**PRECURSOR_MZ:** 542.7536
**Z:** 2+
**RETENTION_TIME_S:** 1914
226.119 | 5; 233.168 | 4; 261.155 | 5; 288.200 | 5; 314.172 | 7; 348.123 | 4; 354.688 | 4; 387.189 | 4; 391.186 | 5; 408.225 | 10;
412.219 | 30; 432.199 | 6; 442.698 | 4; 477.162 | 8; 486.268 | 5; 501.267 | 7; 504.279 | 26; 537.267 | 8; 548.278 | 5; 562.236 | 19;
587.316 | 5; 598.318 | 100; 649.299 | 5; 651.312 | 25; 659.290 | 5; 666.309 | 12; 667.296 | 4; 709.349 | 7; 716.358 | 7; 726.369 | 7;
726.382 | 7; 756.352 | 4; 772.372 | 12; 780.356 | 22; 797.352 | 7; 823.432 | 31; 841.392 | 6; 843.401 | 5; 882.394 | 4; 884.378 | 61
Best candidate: TVSMEEFNK (confidence 99%)
Modified residues: none
Elemental formula: C46H73N11O17S
Theoretical neutral mass: 1083.4907 Da
Mass error: +1.8 ppm
Organism: Phocaeicola dorei
Observed mass: 1083.493 Da
Order not fixed by the main ion series: T1-V2, N8-K9
Annotated peaks: 261.16 -> y2, 348.12 -> internal-SME, 408.23 -> y3, 442.70 -> y7^2, 477.16 -> internal-SMEE, 537.27 -> y4, 666.31 -> y5, 797.35 -> y6, 884.38 -> y7

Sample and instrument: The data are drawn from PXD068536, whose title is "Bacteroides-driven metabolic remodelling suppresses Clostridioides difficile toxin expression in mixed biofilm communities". Taxon: Phocaeicola dorei CL02T00C15. Experimental condition: strain: CL02T00C15; medium: SAB+ broth. enzyme=trypsin. Data were collected on timsTOF Pro.